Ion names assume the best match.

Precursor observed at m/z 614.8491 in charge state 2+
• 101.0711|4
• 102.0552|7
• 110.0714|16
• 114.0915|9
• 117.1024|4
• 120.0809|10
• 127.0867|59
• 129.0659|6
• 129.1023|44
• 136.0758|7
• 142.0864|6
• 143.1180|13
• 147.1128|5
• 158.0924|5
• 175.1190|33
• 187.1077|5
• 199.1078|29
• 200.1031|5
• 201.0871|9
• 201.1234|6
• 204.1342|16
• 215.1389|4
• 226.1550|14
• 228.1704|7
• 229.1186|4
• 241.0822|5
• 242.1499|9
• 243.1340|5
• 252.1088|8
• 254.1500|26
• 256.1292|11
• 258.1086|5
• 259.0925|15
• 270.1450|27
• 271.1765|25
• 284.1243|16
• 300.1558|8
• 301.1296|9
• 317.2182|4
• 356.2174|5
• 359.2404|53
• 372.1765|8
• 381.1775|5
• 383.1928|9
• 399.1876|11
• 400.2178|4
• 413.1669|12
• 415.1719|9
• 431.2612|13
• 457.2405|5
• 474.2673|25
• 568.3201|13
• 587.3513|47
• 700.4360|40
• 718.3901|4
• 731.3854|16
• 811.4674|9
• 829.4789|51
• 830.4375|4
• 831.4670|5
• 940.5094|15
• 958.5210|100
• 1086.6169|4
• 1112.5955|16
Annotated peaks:
ion	m/z
E immonium	102.0552
y1-NH3	158.0924
y1	175.1190
int ID-CO	201.1234
int EI-CO	215.1389
int ID	229.1186
int EE-H2O	241.0822
int EI	243.1340
b2-NH3	254.1500
int EE	259.0925
b2	271.1765
int IDA	300.1558
int EII	356.2174
y3	359.2404
int EEI	372.1765
b3-NH3	383.1928
b3	400.2178
y4-NH3	457.2405
y4	474.2673
y5	587.3513
y6	700.4360
y7-H2O	811.4674
y7	829.4789
y8-H2O	940.5094
y8	958.5210
y9	1086.6169
Top candidate: [Carbamyl]-VKEEIIDAIR
Match probability: 99%
Lower-ranked matches: nothing close
Formula: C53H93N15O18
Calculated mass: 1227.6823 Da
Error: +1.1 ppm
Explained intensity: 53%
Source protein: Ena/VASP-like protein (EVL, Q9UI08)
Location: 398-407
Taxon: Homo sapiens
Stretches of unproven order: A8-I9

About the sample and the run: This one is from Homo sapiens. Recorded for this sample: clinical group: histologically normal; time: adult; material: CD4+ T cells; extract: SDS-PAGE gel protein fractionation; method: gel fractionation, LTQ Orbitrap Velos; fraction: 28. Cleavage enzyme: trypsin. Acquired with HCD fragmentation.